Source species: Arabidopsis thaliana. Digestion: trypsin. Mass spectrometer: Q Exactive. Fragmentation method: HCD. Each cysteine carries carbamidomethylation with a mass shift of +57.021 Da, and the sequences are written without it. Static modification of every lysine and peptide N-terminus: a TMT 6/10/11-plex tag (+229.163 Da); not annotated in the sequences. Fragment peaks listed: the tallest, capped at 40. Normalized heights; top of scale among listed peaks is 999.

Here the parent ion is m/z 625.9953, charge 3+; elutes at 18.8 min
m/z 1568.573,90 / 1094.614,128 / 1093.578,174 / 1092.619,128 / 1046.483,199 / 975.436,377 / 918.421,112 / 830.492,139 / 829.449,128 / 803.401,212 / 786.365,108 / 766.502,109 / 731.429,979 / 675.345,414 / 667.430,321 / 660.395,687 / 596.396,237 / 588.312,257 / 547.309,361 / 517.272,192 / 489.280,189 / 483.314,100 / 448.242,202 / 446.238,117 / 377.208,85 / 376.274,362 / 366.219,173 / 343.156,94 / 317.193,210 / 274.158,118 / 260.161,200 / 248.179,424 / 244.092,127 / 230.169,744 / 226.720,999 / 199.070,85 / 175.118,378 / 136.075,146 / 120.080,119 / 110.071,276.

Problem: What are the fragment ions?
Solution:
| m/z | ion |
|---|---|
| 175.12 | y1 |
| 317.19 | y3 |
| 446.24 | y4 |
| 517.27 | y5 |
| 588.31 | y6 |
| 675.35 | y7 |
| 803.40 | y8 |
| 918.42 | y9 |
| 975.44 | y10 |
| 1046.48 | y11 |
| 377.21 | b1 |
| 448.24 | b2 |
| 547.31 | b3 |
| 660.40 | b4 |
| 731.43 | b5 |
| 830.49 | b6 |
| 786.37 | y8-NH3 |
| 483.31 | b3-CH4SO |
| 596.40 | b4-CH4SO |
| 667.43 | b5-CH4SO |
| 766.50 | b6-CH4SO |
| 244.09 | internal DQ |
| 343.16 | internal VAGD |
| 230.17 | tag ion |

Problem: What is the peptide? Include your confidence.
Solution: M(+15.99)AVLAVAGDQSAAEAAR, very high

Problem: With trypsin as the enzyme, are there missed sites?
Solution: Zero.